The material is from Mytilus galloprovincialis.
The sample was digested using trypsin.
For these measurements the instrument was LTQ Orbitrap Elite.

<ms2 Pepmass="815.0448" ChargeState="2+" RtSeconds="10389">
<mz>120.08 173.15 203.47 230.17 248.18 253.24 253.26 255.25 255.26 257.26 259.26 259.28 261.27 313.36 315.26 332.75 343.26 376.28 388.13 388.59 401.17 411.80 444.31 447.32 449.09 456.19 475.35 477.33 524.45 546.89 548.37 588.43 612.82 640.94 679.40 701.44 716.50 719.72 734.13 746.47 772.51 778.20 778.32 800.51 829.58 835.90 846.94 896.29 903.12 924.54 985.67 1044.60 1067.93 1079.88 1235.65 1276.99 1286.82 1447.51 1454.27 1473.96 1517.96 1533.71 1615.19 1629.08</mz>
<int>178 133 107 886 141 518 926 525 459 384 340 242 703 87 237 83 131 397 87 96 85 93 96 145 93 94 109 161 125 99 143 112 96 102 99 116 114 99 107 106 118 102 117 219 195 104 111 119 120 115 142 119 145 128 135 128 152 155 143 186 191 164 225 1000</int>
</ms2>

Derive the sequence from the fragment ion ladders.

The neutral mass calculated from the precursor m/z 815.0448 and charge 2+ is 1628.075 Da.

From a start of water plus a proton (19.018), the y ions read from the C-terminal end:
y1 376.28: +357.26 = K(+229.16)
y2 475.35: +99.07 = V
y3 588.43: +113.08 = L/I
y(n) 716.50: +128.07 = a gap that fits Q, or A + G (order open)
y(n) 829.58: +113.08 = L/I
y(n) 985.67: +156.09 = a gap that fits R, or G + V (order open)
y(n) 1286.82: +301.15 = an unresolved gap
Subtracting the last y ion from MH+: 342.26 = L/I with the terminal +229.16

b ladder from the N-terminus, baseline proton = 1.007:
b1 343.26: +342.25 = L/I with the terminal +229.16
b2 444.31: +101.05 = T
b(n) 701.44: +257.13 = a gap that fits A + W, or R + T (order open)
b(n) 800.51: +99.07 = V

From b 444.31, y 985.67 and the neutral mass: 200.11 = a gap that fits L/I + S, or T + V (order open)
From b 701.44, y 985.67 and the neutral mass: 57.02 = G

Putting the steps together: [TMT6plex]-LT{200.11}GVL{128.07}LVK[TMT6plex]. This is not a full sequence. Leu and Ile weigh the same, so both are written L.

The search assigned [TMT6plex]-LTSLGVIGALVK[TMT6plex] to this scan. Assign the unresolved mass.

200.11: SL, 200.116 by calculation
128.07: GA, 128.059 by calculation
Calculated mass 1628.064 Da; observed 1628.075 Da.

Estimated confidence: secure, 99%
Assignments: 376.28 (y1), 475.35 (y2), 588.43 (y3), 716.50 (y5), 829.58 (y6), 985.67 (y8), 1286.82 (y11), 343.26 (b1), 444.31 (b2), 701.44 (b5), 800.51 (b6), 315.26 (a1), 772.51 (a6), 1629.08 (precursor), 230.17 (cleaved tag)